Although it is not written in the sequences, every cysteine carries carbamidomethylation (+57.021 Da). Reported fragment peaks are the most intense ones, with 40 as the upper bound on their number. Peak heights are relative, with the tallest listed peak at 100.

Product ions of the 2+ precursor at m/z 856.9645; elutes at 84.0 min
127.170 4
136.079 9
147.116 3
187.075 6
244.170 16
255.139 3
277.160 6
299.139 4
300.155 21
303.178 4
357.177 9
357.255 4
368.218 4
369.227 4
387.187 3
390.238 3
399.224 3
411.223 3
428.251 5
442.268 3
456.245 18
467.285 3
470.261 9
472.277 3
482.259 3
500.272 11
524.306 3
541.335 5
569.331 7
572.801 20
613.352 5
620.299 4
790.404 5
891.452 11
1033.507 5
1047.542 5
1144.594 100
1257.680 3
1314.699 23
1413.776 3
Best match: DALVGLPGVTGLSTEQR (prob. 99%)
Modifications: none; Theoretical neutral mass: 1711.9105 Da; Share of listed intensity explained: 65%; Cleavages seen: 9 of 16; From protein: ABC transporter domain-containing protein (AXG93_673s1320, A0A176WKS9); Observed mass: 1711.914 Da; Order taken from the database: D1-L3, G8-V9, G11-L12, S13-E15, Q16-R17
Fragment assignments:
303.178: y2+
620.299: y5+
790.404: y7+
891.452: y8+
1047.542: y10+
1144.594: y11+
572.801: y11++
1257.680: y12+
1314.699: y13+
1413.776: y14+
300.155: b3+
399.224: b4+
456.245: b5+
569.331: b6+
428.251: a5+
541.335: a6+

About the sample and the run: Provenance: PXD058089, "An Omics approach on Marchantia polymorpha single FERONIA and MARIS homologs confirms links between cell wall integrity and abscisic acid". Species: Marchantia polymorpha. The sample: run type: fraction series; material: thallus with rhizoids; pooled conditions: Tak-1, Tak-2, Mpfer-1, Mpmri-1; extract: strong cation exchange fractionation; fraction: SCX fraction 5. The protein sample was treated with trypsin for digestion. The mass spectrometer used was Q Exactive Plus, with HCD as the fragmentation method.